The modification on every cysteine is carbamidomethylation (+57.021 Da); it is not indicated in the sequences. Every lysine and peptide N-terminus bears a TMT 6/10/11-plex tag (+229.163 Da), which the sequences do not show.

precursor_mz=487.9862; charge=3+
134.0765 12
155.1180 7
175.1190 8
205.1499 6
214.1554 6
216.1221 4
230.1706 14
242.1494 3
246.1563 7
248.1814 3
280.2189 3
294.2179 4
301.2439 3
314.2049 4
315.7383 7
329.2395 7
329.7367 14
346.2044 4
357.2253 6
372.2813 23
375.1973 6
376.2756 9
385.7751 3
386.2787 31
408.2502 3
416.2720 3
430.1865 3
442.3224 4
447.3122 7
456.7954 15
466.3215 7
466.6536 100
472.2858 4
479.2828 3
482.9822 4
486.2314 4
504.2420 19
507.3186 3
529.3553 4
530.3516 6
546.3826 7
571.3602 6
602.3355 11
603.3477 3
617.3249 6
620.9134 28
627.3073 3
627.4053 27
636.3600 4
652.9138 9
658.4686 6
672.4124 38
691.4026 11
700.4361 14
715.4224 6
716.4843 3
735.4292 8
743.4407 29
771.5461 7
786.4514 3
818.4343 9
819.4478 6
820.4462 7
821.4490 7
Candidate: KALPM(ox)AK 0.90
Formula: C58[13C]12H123N12[15N]3O15S; Calculated mass: 1460.9357 Da; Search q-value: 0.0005; From protein: Uncharacterized protein (CHLRE_10g463350v5, A8I1E4); Species: Chlamydomonas reinhardtii; Neutral mass: 1460.937 Da; Order not shown by the fragments: P4-M5
Fragment assignments: cleaved tag at 230.1706, b1++ at 294.2179, y4-CH4SO++ at 314.2049, b2++ at 329.7367, y4++ at 346.2044, y1 at 376.2756, b3++ at 386.2787, y2 at 447.3122, p-CH4SO+++ at 466.6536, y3-CH4SO at 530.3516, y4-CH4SO at 627.4053, b2 at 658.4686, y4 at 691.4026, b3 at 771.5461

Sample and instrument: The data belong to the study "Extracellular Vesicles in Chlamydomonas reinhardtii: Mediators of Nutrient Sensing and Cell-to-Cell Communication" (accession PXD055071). Biological source: Chlamydomonas reinhardtii. Sample details: material: extracellular vesicles from culture medium. Proteolysis: trypsin. Fragmentation: HCD; instrument: Orbitrap Fusion.